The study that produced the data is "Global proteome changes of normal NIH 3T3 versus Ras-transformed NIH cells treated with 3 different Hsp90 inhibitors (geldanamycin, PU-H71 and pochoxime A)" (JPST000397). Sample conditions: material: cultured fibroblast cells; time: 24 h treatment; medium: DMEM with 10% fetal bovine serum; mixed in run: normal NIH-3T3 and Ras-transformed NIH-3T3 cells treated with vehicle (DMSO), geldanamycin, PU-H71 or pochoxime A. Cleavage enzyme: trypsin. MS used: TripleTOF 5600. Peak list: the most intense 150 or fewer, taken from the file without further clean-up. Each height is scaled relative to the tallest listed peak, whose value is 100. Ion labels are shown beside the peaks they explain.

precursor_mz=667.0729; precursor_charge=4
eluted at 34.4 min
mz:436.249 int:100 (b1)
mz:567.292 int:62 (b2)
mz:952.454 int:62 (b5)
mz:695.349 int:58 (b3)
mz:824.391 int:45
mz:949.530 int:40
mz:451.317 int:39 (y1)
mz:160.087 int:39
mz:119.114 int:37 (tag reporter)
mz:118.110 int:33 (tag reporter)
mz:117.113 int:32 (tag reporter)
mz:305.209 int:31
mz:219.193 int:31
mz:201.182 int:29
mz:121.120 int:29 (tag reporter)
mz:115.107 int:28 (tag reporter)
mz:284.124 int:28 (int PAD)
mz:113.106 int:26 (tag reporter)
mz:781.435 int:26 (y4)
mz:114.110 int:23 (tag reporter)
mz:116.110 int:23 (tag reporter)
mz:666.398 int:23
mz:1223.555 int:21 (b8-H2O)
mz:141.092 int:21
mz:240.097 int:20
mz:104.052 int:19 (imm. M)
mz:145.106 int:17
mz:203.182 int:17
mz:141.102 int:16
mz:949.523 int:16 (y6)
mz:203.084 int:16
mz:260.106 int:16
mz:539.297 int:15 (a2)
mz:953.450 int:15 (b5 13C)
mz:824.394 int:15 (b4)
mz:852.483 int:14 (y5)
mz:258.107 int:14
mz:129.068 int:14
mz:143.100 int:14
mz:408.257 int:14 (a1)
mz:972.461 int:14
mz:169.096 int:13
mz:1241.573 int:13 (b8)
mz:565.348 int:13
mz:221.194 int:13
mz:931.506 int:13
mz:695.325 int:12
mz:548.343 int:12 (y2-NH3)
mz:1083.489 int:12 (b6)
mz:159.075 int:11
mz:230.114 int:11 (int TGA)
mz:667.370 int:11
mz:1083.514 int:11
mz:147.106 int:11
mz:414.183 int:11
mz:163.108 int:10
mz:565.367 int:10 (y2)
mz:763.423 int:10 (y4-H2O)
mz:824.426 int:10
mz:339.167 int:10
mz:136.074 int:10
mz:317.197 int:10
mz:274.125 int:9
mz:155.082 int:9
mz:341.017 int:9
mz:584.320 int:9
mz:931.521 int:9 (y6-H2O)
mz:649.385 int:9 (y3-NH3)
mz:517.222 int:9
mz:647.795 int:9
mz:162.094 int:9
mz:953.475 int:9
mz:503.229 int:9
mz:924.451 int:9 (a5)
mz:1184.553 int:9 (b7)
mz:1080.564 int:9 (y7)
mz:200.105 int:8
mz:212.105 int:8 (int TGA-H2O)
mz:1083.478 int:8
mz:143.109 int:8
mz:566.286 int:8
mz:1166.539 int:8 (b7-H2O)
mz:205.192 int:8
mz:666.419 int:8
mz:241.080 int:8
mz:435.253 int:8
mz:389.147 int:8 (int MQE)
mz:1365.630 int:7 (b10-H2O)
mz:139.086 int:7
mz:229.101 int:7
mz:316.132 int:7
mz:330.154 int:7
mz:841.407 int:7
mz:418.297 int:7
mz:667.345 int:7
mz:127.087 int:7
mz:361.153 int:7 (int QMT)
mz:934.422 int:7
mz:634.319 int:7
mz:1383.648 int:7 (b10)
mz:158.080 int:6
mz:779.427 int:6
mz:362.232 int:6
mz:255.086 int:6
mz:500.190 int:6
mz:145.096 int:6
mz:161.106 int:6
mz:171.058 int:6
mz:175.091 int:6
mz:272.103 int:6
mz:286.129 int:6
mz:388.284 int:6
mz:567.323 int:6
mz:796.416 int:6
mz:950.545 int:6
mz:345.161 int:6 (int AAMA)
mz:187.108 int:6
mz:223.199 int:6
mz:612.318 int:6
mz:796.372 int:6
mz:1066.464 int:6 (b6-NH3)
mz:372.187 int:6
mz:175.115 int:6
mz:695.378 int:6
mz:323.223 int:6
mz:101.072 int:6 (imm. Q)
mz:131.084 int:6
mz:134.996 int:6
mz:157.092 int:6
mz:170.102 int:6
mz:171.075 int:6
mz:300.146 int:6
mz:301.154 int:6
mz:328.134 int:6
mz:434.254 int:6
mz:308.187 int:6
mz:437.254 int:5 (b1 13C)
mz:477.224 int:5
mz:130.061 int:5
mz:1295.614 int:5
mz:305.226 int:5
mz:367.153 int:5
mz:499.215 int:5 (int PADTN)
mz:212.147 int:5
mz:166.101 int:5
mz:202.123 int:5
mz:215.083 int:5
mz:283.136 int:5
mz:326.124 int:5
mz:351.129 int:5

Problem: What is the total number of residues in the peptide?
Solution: 19 residues in total.

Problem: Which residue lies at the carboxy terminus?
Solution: K, that is, lysine.

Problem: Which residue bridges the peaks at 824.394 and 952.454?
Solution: A difference of 128.060 is observed; it matches glutamine (Q), residue mass 128.059.

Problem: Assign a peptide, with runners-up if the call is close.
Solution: (itraq8)-MMQEQMTGAAMAMPADTNK(itraq8) (firm)

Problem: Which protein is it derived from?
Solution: ER membrane protein complex subunit 3 (Emc3, Q99KI3), residues 198 to 216.

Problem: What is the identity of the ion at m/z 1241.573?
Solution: For m/z 1241.573, the assignment is b8: the first 8 residues (MMQEQMTG), charge 1+.

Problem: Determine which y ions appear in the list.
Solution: y1, y2, y4, y5, y6 and y7.

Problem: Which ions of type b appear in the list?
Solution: b1, b2, b3, b4, b5, b6, b7, b8 and b10.